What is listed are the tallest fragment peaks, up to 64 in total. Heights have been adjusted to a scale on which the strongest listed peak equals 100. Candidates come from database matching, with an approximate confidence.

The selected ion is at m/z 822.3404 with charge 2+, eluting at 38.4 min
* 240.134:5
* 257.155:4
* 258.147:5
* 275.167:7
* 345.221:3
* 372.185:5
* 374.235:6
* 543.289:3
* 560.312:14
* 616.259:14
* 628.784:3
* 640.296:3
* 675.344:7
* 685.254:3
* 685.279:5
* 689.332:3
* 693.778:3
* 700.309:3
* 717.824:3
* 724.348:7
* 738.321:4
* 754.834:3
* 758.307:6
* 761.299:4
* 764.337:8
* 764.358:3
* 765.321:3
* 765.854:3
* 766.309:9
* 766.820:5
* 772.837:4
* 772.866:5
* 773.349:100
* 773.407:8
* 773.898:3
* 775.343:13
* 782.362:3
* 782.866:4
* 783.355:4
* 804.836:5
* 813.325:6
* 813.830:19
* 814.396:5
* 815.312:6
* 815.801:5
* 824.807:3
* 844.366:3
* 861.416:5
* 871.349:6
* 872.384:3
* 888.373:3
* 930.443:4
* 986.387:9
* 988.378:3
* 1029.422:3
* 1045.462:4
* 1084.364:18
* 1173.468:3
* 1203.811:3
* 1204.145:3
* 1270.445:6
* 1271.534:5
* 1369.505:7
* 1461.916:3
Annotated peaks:
y2 275.167
y3 374.235
y4 560.312
y5 675.344
y6 861.416
y10²⁺ 693.778
y11²⁺ 758.307
b2 258.147
b3 372.185
b5 616.259
b8 1084.364
b9 1270.445
b10 1369.505
b10²⁺ 685.254
y4-NH3 543.289
y7-H3PO4 930.443
y8-H3PO4 1045.462
b2-H2O 240.134
b6-H3PO4 685.279
b7-H3PO4 871.349
b8-H3PO4 986.387
b10-H3PO4 1271.534
b11-H3PO4²⁺ 700.309
p-H3PO4²⁺ 773.349
p-H2O²⁺ 813.325
p-NH3²⁺ 813.830
Proposed peptide: KENEDS(ph)WDWVQK
Match confidence: firm
Calculated mass: 1642.6665 Da
Bonds covered: 9 of 11
Organism: Homo sapiens
Precursor neutral mass: 1642.666 Da
Residues whose order the peaks leave open: E4-D5, Q11-K12

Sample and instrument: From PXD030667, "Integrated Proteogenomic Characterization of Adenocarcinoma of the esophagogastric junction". The analysed material came from Homo sapiens. The proteins had been digested by trypsin. Instrument = autoflex.